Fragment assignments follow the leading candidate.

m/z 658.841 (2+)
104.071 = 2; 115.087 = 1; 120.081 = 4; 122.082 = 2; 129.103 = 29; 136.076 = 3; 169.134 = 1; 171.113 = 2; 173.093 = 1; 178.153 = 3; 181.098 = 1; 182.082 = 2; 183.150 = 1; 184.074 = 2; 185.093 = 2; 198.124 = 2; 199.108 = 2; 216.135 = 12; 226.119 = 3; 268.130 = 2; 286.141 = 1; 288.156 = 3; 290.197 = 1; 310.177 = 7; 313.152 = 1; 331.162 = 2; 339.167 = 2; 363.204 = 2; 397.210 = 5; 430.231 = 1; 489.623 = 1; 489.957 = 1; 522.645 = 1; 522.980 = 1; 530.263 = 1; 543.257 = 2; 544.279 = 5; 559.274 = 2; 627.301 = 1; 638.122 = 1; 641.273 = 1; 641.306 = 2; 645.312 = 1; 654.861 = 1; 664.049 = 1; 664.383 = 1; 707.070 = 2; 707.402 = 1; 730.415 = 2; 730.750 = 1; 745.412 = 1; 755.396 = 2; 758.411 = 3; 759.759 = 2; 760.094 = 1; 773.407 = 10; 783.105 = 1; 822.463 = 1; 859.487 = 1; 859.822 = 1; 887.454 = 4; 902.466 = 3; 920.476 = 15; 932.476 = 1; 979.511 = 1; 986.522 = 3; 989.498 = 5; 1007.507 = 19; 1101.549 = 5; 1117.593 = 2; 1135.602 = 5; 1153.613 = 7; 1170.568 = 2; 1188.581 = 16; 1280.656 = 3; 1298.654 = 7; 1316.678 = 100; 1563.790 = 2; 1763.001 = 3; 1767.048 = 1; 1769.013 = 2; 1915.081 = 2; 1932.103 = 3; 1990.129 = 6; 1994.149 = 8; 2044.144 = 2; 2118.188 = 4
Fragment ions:
m/z 182.082: y1+ +Y
m/z 310.177: y2+ +K
m/z 397.210: y3+ +S
m/z 544.279: y4+ +F
m/z 758.411: y6+ +TI
m/z 887.454: y7+ +E
m/z 986.522: y8+ +V
m/z 1101.549: y9+ +D
m/z 1188.581: y10+ +S
m/z 216.135: b2+ +KS
m/z 331.162: b3+ +D
m/z 430.231: b4+ +V
m/z 559.274: b5+ +E
m/z 773.407: b7+ +TI
m/z 920.476: b8+ +F
m/z 1007.507: b9+ +S
m/z 1135.602: b10+ +K
m/z 1170.568: y10-H2O+
m/z 198.124: b2-H2O+
m/z 199.108: b2-NH3+
m/z 313.152: b3-H2O+
m/z 755.396: b7-H2O+
m/z 902.466: b8-H2O+
m/z 989.498: b9-H2O+
m/z 1117.593: b10-H2O+
m/z 745.412: a7+
m/z 979.511: a9+
m/z 1316.678: precursor+
m/z 363.204: int FSK
m/z 120.081: imm(F)
m/z 136.076: imm(Y)
Hits:
1. KSDVETIFSKY | 99%
PTMs: none
Elemental formula: C60H93N13O20
Explained intensity: 63%
Bond coverage: 9 of 10
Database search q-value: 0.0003
Precursor neutral mass: 1315.667 Da
Order not fixed by the main ion series: T6-I7

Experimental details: The sample was prepared from Homo sapiens. Sample details: strain: HCT116; material: colon cancer cells. The peptides went into the measurement without being digested by a protease. Source instrument: Orbitrap Fusion Lumos.